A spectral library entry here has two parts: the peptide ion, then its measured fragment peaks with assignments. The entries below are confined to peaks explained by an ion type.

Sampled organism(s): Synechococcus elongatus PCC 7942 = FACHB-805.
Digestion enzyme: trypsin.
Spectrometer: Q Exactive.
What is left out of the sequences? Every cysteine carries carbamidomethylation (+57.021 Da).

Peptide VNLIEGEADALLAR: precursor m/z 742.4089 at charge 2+
102.055 : 3 "imm. E"; 175.119 : 15 "y1"; 186.124 : 6 "a2";
187.071 : 3 "internal EG"; 197.092 : 12 "b2-NH3"; 199.180 : 10 "internal LI-CO";
200.139 : 7 "internal NL-CO"; 214.118 : 100 "b2"; 215.139 : 4 "internal IE-CO";
227.175 : 5 "internal LI"; 228.134 : 7 "internal NL"; 243.134 : 5 "internal IE";
246.156 : 4 "y2"; 258.108 : 3 "internal GEA"; 299.207 : 3 "a3";
300.155 : 4 "internal IEG"; 327.202 : 35 "b3"; 341.218 : 4 "internal NLI";
359.239 : 4 "y3"; 543.361 : 25 "y5"; 658.388 : 6 "y6";
729.424 : 11 "y7"; 858.466 : 4 "y8"; 915.488 : 32 "y9";
1026.519 : 7 "y10-H2O"; 1044.531 : 41 "y10"; 1157.615 : 17 "y11";
1270.691 : 4 "y12"
Probability: 99%

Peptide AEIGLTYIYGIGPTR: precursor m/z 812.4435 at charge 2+
102.055 : 30 "imm. E"; 136.076 : 46 "imm. Y"; 155.082 : 19 "internal GP";
171.113 : 25 "internal IG"; 173.092 : 50 "a2"; 175.119 : 21 "y1";
201.087 : 97 "b2"; 228.134 : 17 "internal GIG"; 254.150 : 16 "internal GLT-H2O";
268.165 : 17 "internal IGP"; 272.160 : 20 "internal GLT"; 356.193 : 16 "y3-NH3";
371.192 : 36 "b4"; 413.214 : 22 "y4-NH3"; 430.241 : 57 "y4";
600.346 : 54 "y6"; 763.409 : 84 "y7"; 876.492 : 56 "y8";
1039.556 : 67 "y9"; 1140.604 : 100 "y10"; 1253.690 : 19 "y11";
1310.711 : 68 "y12"
Probability: 99%

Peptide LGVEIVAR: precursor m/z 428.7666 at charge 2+
102.055 : 10 "imm. E"; 112.087 : 7 "imm. R-NH3"; 129.102 : 29 "internal GV-CO";
143.118 : 24 "a2"; 157.097 : 19 "internal GV"; 158.092 : 12 "y1-NH3";
171.113 : 45 "b2"; 175.119 : 59 "y1"; 201.123 : 16 "internal VE-CO";
215.139 : 13 "internal EI-CO"; 229.118 : 18 "internal VE"; 229.129 : 18 "y2-NH3";
243.134 : 11 "internal EI"; 246.156 : 17 "y2"; 270.180 : 8 "b3";
286.140 : 16 "internal GVE"; 328.198 : 15 "y3-NH3"; 345.224 : 31 "y3";
399.224 : 10 "b4"; 458.308 : 64 "y4"; 569.339 : 11 "y5-H2O";
587.351 : 89 "y5"; 686.419 : 25 "y6"; 743.440 : 100 "y7"
Probability: 99%

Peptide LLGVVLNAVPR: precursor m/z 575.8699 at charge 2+
129.102 : 19 "internal GV-CO"; 143.118 : 9 "internal LG-CO"; 157.097 : 7 "internal GV";
158.092 : 5 "y1-NH3"; 171.113 : 15 "internal LG"; 175.119 : 17 "y1";
185.165 : 8 "internal VL-CO"; 199.180 : 99 "a2"; 213.159 : 8 "internal VL";
227.175 : 53 "b2"; 228.134 : 6 "internal LN"; 255.145 : 28 "y2-NH3";
256.165 : 16 "internal GVV"; 270.181 : 15 "internal LGV"; 272.171 : 34 "y2";
284.197 : 48 "b3"; 285.155 : 4 "internal NAV"; 299.171 : 8 "internal LNA";
327.202 : 7 "internal VLN"; 355.270 : 15 "a4"; 369.249 : 6 "internal LGVV";
371.240 : 10 "y3"; 383.265 : 8 "b4"; 398.239 : 8 "internal VLNA";
442.277 : 11 "y4"; 556.319 : 33 "y5"; 669.403 : 52 "y6";
768.471 : 73 "y7"; 867.539 : 10 "y8"; 924.561 : 100 "y9";
1037.645 : 8 "y10"
Probability: 99%